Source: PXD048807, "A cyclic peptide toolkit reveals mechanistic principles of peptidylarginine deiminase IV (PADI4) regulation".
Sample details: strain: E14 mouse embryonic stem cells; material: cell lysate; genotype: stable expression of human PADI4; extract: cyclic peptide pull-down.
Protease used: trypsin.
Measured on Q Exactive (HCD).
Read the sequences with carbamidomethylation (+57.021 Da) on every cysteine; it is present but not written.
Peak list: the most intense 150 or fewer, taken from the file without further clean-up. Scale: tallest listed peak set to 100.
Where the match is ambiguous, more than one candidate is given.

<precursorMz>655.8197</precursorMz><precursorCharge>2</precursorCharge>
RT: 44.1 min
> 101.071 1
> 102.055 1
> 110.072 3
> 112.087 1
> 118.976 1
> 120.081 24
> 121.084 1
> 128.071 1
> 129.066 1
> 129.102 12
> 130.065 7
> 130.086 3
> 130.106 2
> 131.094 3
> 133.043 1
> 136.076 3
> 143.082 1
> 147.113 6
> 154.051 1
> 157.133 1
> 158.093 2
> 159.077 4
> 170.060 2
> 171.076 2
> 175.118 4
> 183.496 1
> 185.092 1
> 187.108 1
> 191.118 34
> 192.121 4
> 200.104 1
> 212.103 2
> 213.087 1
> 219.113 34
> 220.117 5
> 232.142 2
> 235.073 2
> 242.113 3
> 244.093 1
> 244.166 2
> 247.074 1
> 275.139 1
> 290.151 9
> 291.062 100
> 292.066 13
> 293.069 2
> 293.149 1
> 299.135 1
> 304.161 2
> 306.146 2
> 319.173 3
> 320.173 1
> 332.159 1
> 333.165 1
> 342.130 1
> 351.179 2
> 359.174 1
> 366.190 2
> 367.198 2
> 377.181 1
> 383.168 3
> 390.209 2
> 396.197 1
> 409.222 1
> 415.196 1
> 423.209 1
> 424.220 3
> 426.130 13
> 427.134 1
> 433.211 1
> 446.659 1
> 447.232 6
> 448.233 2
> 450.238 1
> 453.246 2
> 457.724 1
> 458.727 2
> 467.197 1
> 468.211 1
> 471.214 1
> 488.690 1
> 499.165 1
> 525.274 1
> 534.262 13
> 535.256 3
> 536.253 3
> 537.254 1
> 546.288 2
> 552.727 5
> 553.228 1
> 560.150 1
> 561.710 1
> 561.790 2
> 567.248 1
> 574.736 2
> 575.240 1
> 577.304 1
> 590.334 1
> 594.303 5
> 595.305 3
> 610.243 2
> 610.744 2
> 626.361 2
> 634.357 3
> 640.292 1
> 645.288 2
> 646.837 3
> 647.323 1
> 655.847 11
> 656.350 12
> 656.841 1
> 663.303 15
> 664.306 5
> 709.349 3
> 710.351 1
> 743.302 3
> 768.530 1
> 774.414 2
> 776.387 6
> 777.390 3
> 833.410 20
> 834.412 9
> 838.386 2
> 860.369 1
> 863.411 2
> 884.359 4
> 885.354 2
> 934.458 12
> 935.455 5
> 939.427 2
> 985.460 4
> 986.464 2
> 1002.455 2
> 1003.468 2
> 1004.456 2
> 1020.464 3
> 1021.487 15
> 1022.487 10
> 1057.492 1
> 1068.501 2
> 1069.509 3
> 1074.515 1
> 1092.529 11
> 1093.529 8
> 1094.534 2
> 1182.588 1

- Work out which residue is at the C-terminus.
  Arginine (R).

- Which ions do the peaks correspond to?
  y1 +R (175.118), y2 +G (232.142), y3 +S (319.173), y4 +A (390.209), y5 +G (447.232), y6 +S (534.262), y7 +E (663.303), y7++ (332.159), y8 +L (776.387), y9 +G (833.410), y10 +T (934.458), y11 +S (1021.487), y12 +A (1092.529), b2 +AF (219.113), b3 +A (290.151), b4 +S (377.181), b6 +TG (535.256), y1-NH3 (158.093), y7-H2O (645.288), y10-H2O++ (458.727), y11-NH3 (1004.456), y12-H2O (1074.515), b4-H2O (359.174), a2 (191.118), int. GA-CO (101.071), int. GA (129.066), int. AS (159.077), int. FAS (306.146), E immonium (102.055), R-NH3 immonium (112.087), F immonium (120.081), F immonium isotope (121.084), a2 isotope (192.121), b2 isotope (220.117), y5 isotope (448.233), y7 isotope (664.306), y8 isotope (777.390), y9 isotope (834.412), y10 isotope (935.455), y11 isotope (1022.487), y12 isotope (1093.529), y12 2nd isotope (1094.534)

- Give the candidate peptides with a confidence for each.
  {"AFASTGLESGASGR": "99%"}

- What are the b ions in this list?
  b2, b3, b4 and b6.

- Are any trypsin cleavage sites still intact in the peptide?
  Zero missed sites.

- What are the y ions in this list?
  y1, y2, y3, y4, y5, y6, y7, y8, y9, y10, y11 and y12.